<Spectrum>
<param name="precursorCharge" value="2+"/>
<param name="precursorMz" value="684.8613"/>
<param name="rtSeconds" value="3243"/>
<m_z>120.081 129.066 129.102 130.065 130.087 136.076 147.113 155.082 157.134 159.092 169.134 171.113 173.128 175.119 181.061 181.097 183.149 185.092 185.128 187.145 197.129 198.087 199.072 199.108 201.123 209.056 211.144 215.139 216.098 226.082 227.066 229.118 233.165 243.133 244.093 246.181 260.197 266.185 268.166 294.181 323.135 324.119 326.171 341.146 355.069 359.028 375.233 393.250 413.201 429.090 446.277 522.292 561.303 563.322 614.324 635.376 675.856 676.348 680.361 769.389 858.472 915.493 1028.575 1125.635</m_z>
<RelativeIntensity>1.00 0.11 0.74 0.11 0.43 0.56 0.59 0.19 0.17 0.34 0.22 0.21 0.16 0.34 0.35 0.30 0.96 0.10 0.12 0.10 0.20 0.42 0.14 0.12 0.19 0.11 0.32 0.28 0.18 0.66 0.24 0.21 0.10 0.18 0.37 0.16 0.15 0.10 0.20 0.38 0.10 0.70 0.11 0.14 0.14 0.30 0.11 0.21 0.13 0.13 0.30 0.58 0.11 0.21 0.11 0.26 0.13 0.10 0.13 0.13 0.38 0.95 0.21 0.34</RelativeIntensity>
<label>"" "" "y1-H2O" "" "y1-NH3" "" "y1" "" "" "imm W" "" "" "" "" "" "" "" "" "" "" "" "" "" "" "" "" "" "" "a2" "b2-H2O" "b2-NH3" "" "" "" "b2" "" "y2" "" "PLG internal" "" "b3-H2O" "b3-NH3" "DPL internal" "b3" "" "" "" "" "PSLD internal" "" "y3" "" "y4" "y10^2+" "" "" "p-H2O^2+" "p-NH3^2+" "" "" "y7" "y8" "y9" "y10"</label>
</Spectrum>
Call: QDPLGPSLDWLK (prob. 99%)
Calculated mass: 1367.7085 Da
Backbone bonds with an ion: 8 of 11
Protein match: NADH dehydrogenase [ubiquinone] 1 alpha subcomplex subunit 3 (Ndufa3, Q9CQ91)
Protein positions: 71-82

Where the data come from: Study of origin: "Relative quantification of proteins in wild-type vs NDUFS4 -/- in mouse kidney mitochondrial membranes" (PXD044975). Organism: Mus musculus. Sample conditions: material: kidney mitochondrial membranes; genotype: wild type; health: healthy; time: age 4-5 weeks. Proteins were subjected to digestion with trypsin. Run on Q Exactive HF, fragmented with HCD.